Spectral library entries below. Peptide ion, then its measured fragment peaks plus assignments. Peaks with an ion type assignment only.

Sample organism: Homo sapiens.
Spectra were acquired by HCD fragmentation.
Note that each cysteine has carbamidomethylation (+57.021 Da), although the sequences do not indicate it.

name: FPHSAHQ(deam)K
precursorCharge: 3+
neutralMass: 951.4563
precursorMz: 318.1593
mz_values: [110.072, 120.081, 129.103, 130.087, 147.113, 225.099, 235.119, 245.128, 258.145, 267.110, 269.137, 276.155, 278.123, 296.136, 345.670, 354.675, 394.196, 403.202, 413.215, 425.177, 571.285, 708.339]
intensity_values: [56, 100, 12, 9, 10, 4, 14, 3, 6, 3, 7, 4, 2, 6, 5, 14, 2, 6, 3, 3, 10, 4]
assignment: ["imm H", "imm F", "y1-H2O", "y1-NH3", "y1", "int(HS)", "int(PH)", "b2", "y2-H2O", "int(HQ(deam))", "y7+++", "y2", "int(HSA-H2O)", "int(HSA)", "y6-H2O++", "y6++", "y7-H2O++", "y7++", "y3", "int(SAHQ(deam))", "y5", "y6"]
Match confidence: 0.99

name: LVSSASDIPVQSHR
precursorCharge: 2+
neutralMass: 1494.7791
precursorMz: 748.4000
mz_values: [110.072, 169.134, 175.119, 185.165, 197.129, 213.160, 527.271, 633.321, 723.389, 1038.534, 1109.572, 1196.605, 1283.644]
intensity_values: [14, 7, 45, 57, 8, 40, 9, 9, 100, 29, 13, 8, 29]
assignment: ["imm H", "int(PV-CO)", "y1", "a2", "int(PV)", "b2", "y4", "y12-H2O++", "y6", "y9", "y10", "y11", "y12"]
Match confidence: 0.99

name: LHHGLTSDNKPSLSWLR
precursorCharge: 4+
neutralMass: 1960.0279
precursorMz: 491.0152
mz_values: [159.092, 175.120, 194.609, 195.089, 223.156, 243.146, 251.151, 271.177, 274.119, 275.126, 288.204, 308.175, 370.199, 388.209, 417.238, 445.234, 474.288, 530.321, 558.316, 561.317, 674.401, 761.432, 841.466, 858.486]
intensity_values: [14, 16, 5, 17, 6, 5, 17, 5, 5, 14, 11, 9, 5, 8, 5, 10, 14, 5, 7, 28, 8, 23, 7, 100]
assignment: ["imm W", "y1", "b3++", "int(HG)", "a2", "int(NK)", "b2", "y2-NH3", "int(SW)", "int(HH)", "y2", "int(HGL)", "b3-H2O", "b3", "a4", "b4", "y3", "a5", "b5", "y4", "y5", "y6", "y7-NH3", "y7"]
Match confidence: 0.99